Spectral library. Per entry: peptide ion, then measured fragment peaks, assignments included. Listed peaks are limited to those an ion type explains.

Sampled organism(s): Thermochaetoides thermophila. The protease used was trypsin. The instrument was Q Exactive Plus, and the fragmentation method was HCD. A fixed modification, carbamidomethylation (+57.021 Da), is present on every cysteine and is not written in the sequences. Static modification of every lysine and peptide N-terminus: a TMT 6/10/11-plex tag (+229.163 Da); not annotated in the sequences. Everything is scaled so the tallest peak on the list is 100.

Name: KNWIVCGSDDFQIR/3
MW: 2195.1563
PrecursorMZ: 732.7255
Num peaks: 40
120.0805 10 imm(F)
133.0422 3 imm(C(cam))
158.0919 6 y1-NH3
175.1186 34 y1
230.1696 20 cleaved tag
271.1757 6 y2-NH3
276.1331 3 internal FQ
288.2023 5 y2
294.2167 6 b1++
351.2381 25 b2++
416.2613 4 y3
444.2777 100 b3++
500.8198 99 b4++
550.3542 58 b5++
563.3289 69 y4
587.4267 8 b1
630.3692 19 b6++
658.8803 10 b7++
678.3560 38 y5
701.4727 10 b2
702.3951 8 b8++
726.7220 10 prec-H2O+++
727.0526 19 prec-NH3+++
759.9097 23 b9++
793.3809 6 y6
808.4156 3 b10-H2O++
808.9121 4 b10-NH3++
817.4234 76 b10++
859.5552 8 a3
880.4133 10 y7
887.5515 12 b3
890.9581 12 b11++
937.4362 41 y8
954.9854 14 b12++
1000.6331 13 b4
1080.4438 7 y9-NH3
1097.4663 57 y9
1099.6975 8 b5
1196.5345 57 y10
1309.6172 14 y11
Confidence in the match: secure, 99%

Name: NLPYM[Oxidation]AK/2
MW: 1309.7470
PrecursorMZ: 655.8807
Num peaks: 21
230.1696 12 cleaved tag
316.2170 3 a1
344.2120 18 b1
376.2745 5 y1
429.3010 10 a2
447.3112 4 y2
457.2961 19 b2
530.3488 4 y3-CH4SO
554.3480 1 b3
623.8801 100 prec-CH4SO++
646.8729 1 prec-H2O++
647.3647 2 prec-NH3++
689.4170 10 a4
693.4131 2 y4-CH4SO
717.4131 3 b4
790.4644 27 y5-CH4SO
800.4496 1 b5-CH4SO
854.4619 9 y5
871.4858 1 b6-CH4SO
903.5494 5 y6-CH4SO
967.5453 1 y6
Confidence in the match: secure, 99%

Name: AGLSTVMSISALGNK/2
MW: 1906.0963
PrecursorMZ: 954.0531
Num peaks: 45
201.1229 3 internal LS
230.1695 100 cleaved tag
273.2111 11 a1
301.2065 23 b1
358.2275 17 b2
376.2744 44 y1
443.3167 17 a3
471.3119 30 b3
490.3199 11 y2
530.3511 5 a4
547.3387 45 y3
558.3447 20 b4
631.3961 9 a5
641.3814 7 b5-H2O
659.3918 30 b5
660.4203 19 y4
730.4633 12 a6
731.4620 23 y5
740.4488 6 b6-H2O
758.4594 41 b6
818.4918 48 y6
861.5029 4 a7
889.4996 29 b7
931.5764 16 y7
945.0468 17 prec-H2O++
945.5411 25 prec-NH3++
958.5187 9 b8-H2O
976.5308 31 b8
1018.6085 27 y8
1061.6245 4 a9
1071.6046 10 b9-H2O
1089.6179 12 b9
1149.6470 39 y9
1158.6327 4 b10-H2O
1176.6497 19 b10
1229.6703 10 b11-H2O
1247.6873 10 b11
1248.7073 17 y10
1349.7656 11 y11
1360.7631 13 b12
1417.7833 3 b13
1418.7931 5 y12-H2O
1436.8004 15 y12
1531.8483 5 b14
1606.8973 3 y14
Confidence in the match: secure, 99%

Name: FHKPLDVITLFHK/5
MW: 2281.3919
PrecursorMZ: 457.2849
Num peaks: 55
110.0711 32 imm(H)
120.0805 14 imm(F)
183.1489 16 internal PL-CO
185.1643 3 internal VI-CO
187.1073 6 internal DV-CO
187.1438 8 internal IT-CO
197.1281 4 internal IT-H2O
211.1438 5 internal PL
213.1592 2 internal VI
215.1022 6 internal DV
215.1386 7 internal IT
229.1178 2 internal LD
230.1697 98 cleaved tag
257.1382 2 internal FH-CO
257.1703 29 y2++
257.6518 19 b2++
285.1337 3 internal FH
291.1893 5 b3+++
296.1960 2 internal VIT-H2O
314.2073 3 internal VIT
323.5402 2 b4+++
326.1701 21 internal PLD
328.1862 7 internal LDV
330.7043 15 y3++
349.2427 10 a1
361.2351 2 b5+++
376.2748 50 y1
377.2376 33 b1
387.2448 5 y4++
399.5769 17 b6+++
425.2385 7 internal PLDV
429.2338 4 internal DVIT
432.6004 2 b7+++
436.2803 100 b3++
437.7695 14 y5++
485.3069 2 y6-H2O++
486.3020 6 a2
494.3123 8 y6++
513.3337 55 y2
514.2963 14 b2
538.3223 2 internal PLDVI
541.3499 3 b5++
543.8462 3 y7++
598.8624 45 b6++
601.3599 8 y8++
648.3970 14 b7++
657.9019 4 y9++
660.4022 38 y3
683.4266 3 internal KPLD
704.9396 3 b8++
746.4579 5 b9-H2O++
755.4642 2 b9++
773.4868 11 y4
874.5345 14 y5
987.6189 3 y6
Confidence in the match: secure, 99%

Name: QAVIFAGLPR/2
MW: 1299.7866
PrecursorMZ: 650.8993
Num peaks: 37
112.0867 6 imm(R-NH3)
120.0805 15 imm(F)
157.1079 3 y1-H2O
158.0921 7 y1-NH3
175.1187 22 y1
183.1489 5 internal LP-CO
211.1440 4 internal LP
230.1697 67 cleaved tag
255.1446 87 y2-NH3
272.1711 28 y2
276.1336 7 internal FAG
330.2331 29 a1
358.2280 63 b1
368.2285 5 y3-NH3
385.2533 4 y3
389.2150 4 internal IFAG
401.2706 9 a2
429.2648 45 b2
442.2759 9 y4
500.3383 8 a3
513.3129 12 y5
528.3336 68 b3
613.4224 3 a4
641.4182 73 b4
641.8963 7 prec-H2O++
642.3893 23 prec-NH3++
660.3815 29 y6
760.4939 4 a5
773.4666 43 y7
788.4865 39 b5
859.5245 23 b6
872.5345 40 y8
899.5142 3 b7-NH3
916.5450 100 b7
943.5718 88 y9
1001.6325 13 a8
1029.6288 36 b8
Confidence in the match: secure, 99%